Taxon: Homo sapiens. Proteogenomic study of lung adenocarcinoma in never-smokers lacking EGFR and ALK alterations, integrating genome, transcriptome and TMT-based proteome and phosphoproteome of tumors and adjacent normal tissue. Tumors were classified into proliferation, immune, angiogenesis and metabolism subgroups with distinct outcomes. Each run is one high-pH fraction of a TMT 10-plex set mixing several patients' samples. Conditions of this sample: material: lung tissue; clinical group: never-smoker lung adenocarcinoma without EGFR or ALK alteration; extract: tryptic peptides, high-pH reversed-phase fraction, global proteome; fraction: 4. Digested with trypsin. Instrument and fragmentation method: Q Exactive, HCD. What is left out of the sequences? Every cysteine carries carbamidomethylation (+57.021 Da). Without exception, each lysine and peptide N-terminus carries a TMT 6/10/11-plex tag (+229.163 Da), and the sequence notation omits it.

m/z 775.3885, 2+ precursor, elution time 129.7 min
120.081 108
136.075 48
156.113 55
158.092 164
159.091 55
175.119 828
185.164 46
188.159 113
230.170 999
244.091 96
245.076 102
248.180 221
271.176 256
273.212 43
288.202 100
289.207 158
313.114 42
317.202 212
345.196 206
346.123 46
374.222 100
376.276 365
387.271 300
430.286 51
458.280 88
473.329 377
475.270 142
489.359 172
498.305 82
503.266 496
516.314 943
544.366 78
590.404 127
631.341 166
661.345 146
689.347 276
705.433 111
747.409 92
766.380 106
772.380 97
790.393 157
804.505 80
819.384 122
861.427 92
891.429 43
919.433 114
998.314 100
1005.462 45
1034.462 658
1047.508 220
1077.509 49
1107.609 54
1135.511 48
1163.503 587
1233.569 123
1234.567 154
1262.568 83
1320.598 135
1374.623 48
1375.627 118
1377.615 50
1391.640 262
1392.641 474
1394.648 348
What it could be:
- SGEWTEDEVLR, probability 0.99
Modifications: only the fixed ones
Chemical formula: C64[13C]4H105N16[15N]O24
Calculated mass: 1548.7623 Da
Precursor mass error: +0.1 ppm
Share of listed intensity explained: 65%
Cleavages seen: 10 of 10
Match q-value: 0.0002
Protein: Calcyphosin (CAPS, Q13938)
Protein positions: 218-228
Order taken from the database: none
Ions assigned:
120.081 108 unassigned
136.075 48 unassigned
156.113 55 unassigned
158.092 164 y(1)-NH3
159.091 55 immonium W
175.119 828 y(1)
185.164 46 unassigned
188.159 113 unassigned
230.170 999 tag ion
244.091 96 unassigned
245.076 102 int(ED)
248.180 221 unassigned
271.176 256 y(2)-NH3
273.212 43 unassigned
288.202 100 y(2)
289.207 158 a(1)
313.114 42 unassigned
317.202 212 b(1)
345.196 206 unassigned
346.123 46 int(TED)
374.222 100 b(2)
376.276 365 unassigned
387.271 300 y(3)
430.286 51 unassigned
458.280 88 unassigned
473.329 377 unassigned
475.270 142 a(3)
489.359 172 unassigned
498.305 82 y(4)-H2O
503.266 496 b(3)
516.314 943 y(4)
544.366 78 unassigned
590.404 127 unassigned
631.341 166 y(5)
661.345 146 a(4)
689.347 276 b(4)
705.433 111 unassigned
747.409 92 unassigned
766.380 106 parent-H2O²⁺
772.380 97 b(5)-H2O
790.393 157 b(5)
804.505 80 unassigned
819.384 122 unassigned
861.427 92 y(7)
891.429 43 unassigned
919.433 114 b(6)
998.314 100 unassigned
1005.462 45 unassigned
1034.462 658 b(7)
1047.508 220 y(8)
1077.509 49 unassigned
1107.609 54 unassigned
1135.511 48 a(8)
1163.503 587 b(8)
1233.569 123 y(10)
1234.567 154 y(10)+i
1262.568 83 b(9)
1320.598 135 unassigned
1374.623 48 unassigned
1375.627 118 unassigned
1377.615 50 unassigned
1391.640 262 unassigned
1392.641 474 unassigned
1394.648 348 unassigned